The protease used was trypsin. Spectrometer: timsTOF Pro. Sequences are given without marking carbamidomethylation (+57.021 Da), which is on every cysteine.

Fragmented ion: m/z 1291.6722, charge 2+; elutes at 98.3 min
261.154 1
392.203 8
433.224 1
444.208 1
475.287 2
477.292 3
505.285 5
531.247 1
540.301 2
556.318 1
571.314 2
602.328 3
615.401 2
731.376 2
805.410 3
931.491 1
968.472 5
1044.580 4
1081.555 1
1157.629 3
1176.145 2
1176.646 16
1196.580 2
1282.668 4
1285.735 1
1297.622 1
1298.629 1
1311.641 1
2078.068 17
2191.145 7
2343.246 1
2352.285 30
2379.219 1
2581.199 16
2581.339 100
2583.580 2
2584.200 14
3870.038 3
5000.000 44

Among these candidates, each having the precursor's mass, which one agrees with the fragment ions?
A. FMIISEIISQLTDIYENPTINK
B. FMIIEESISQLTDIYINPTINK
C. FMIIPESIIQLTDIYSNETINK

It's C: FMIIPESIIQLTDIYSNETINK.

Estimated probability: 0.99
Identified fragments: 261.154 is y2 | 475.287 is y4 | 805.410 is y7 | 968.472 is y8 | 1081.555 is y9 | 1196.580 is y10 | 1297.622 is y11 | 2078.068 is y18 | 2191.145 is y19 | 392.203 is b3 | 505.285 is b4 | 602.328 is b5 | 731.376 is b6 | 931.491 is b8 | 1044.580 is b9 | 1285.735 is b11 | 477.292 is a4 | 1282.668 is prec-H2O++ | 540.301 is PESII internal | 1298.629 is y11 iso1